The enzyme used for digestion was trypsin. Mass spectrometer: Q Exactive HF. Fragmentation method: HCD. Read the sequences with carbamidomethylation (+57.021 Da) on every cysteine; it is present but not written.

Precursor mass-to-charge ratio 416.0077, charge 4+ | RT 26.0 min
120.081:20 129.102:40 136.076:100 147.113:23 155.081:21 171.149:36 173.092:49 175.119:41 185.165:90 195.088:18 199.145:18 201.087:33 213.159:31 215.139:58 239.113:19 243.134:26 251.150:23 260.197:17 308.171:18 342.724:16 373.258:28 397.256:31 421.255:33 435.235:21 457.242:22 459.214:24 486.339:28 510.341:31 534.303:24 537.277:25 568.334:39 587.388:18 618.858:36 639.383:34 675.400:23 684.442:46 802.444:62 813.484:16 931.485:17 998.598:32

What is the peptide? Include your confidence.
IVVITHGKEPTLVVR
Match probability: 99%
Other candidates: -

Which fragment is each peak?
y1 at 175.119 | a2 at 185.165 | b2 at 213.159 | y6(2+) at 342.724 | y3 at 373.258 | y4 at 486.339 | y10(2+) at 568.334 | y5 at 587.388 | y11(2+) at 618.858 | y12(2+) at 675.400 | y6 at 684.442 | y7 at 813.484 | y9 at 998.598
Another precursor seems to contribute: IEAEYEIHIK (3+, m/z 415.56): y1 at 147.113 | b2 at 243.134 | y2 at 260.197 | y3 at 397.256 | y4 at 510.341 | y5 at 639.383 | y6 at 802.444 | y7 at 931.485